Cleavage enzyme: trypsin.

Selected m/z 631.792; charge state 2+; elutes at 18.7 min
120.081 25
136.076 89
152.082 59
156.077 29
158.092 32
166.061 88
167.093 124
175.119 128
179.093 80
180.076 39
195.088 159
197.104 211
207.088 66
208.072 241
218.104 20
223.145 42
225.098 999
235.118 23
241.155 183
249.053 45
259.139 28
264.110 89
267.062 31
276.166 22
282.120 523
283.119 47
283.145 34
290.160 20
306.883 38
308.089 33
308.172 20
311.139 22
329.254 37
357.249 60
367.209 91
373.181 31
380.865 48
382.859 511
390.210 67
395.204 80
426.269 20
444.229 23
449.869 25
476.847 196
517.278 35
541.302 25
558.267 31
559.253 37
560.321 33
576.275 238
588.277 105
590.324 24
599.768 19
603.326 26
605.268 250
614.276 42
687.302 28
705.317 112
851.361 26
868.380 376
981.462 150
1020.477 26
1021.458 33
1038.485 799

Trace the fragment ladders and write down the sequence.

Precursor (2+) at m/z 631.792: neutral mass 1261.569 Da.

Take water plus a proton (19.018) as the start and read the y series from the C-terminus:
y1 175.119: +156.101 = R
y2 276.166: +101.047 = T
y3 390.210: +114.044 = N
y 576.275: +186.065 = a gap consistent with W, or A + D, or E + G
y 705.317: +129.042 = E
y 868.380: +163.063 = Y
y 981.462: +113.082 = L/I
y 1038.485: +57.023 = G
Interval from the last y ion to the full peptide (MH+): 224.09 = a gap consistent with H + S

Reading from the N-terminal end, the b series starts at a proton (1.007):
b2 225.098: +224.091 = a gap consistent with H + S
b3 282.120: +57.022 = G
b4 395.204: +113.084 = L/I
b5 558.267: +163.063 = Y

What the steps support is <gap 224.091>GLYE<gap 186.065>NTR; they leave the rest open. Any L could be I.

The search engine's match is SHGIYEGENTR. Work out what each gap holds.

Gap 224.091 -> SH (224.091)
Gap 186.065 -> GE (186.064)
Calculated mass 1261.569 Da; observed 1261.569 Da.

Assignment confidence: 99%
Marked peaks:
Y immonium: 136.076
y(1)-NH3: 158.092
HG-CO internal: 167.093
y(1): 175.119
HG internal: 195.088
a(2): 197.104
b(2)-H2O: 207.088
b(2): 225.098
y(2)-NH3: 259.139
b(3)-H2O: 264.110
y(2): 276.166
b(3): 282.120
HGI internal: 308.172
a(4): 367.209
y(3)-NH3: 373.181
y(3): 390.210
b(4): 395.204
b(5): 558.267
y(5)-NH3: 559.253
y(5): 576.275
y(10) 2+: 588.277
y(6): 705.317
y(7)-NH3: 851.361
y(7): 868.380
y(8): 981.462
y(9)-H2O: 1020.477
y(9)-NH3: 1021.458
y(9): 1038.485